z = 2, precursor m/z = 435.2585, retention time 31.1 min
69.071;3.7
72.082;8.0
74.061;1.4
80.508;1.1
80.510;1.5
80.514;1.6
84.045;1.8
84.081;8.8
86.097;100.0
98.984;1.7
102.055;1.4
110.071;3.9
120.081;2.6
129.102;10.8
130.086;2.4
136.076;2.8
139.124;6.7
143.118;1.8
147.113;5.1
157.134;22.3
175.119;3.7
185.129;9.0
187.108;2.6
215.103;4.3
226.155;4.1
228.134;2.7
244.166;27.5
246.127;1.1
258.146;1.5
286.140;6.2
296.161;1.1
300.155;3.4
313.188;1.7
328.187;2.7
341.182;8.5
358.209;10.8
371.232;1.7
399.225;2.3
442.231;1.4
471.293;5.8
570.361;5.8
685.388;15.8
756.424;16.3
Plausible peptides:
#1 IADVINPK [high, 99%]
Modifications: none; Chemical formula: C39H68N10O12; Precursor error: +0.7 ppm; Explained intensity: 87%; Bond coverage: 7 of 7; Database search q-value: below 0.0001; Observed mass: 868.502 Da
Peaks accounted for: 86.097 L/I immonium; 244.166 y2; 157.134 a2; 756.424 y7; 685.388 y6; 358.209 y3; 129.102 y1-H2O; 185.129 b2; 84.081 K-NH3 immonium; 341.182 y3-NH3; 72.082 V immonium; 286.140 internal-ADV; 570.361 y5; 471.293 y4; 147.113 y1; 215.103 internal-DV; 226.155 y2-H2O; 300.155 b3; 228.134 internal-IN; 328.187 internal-DVI; 187.108 internal-DV-CO; 130.086 y1-NH3; 399.225 b4; 371.232 a4; 442.231 internal-DVIN

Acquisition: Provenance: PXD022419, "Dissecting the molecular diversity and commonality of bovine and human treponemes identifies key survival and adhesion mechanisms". Sample details: organism: Treponema phagedenis; material: cell pellet. The proteins had been digested by trypsin. MS/MS acquired on Q Exactive.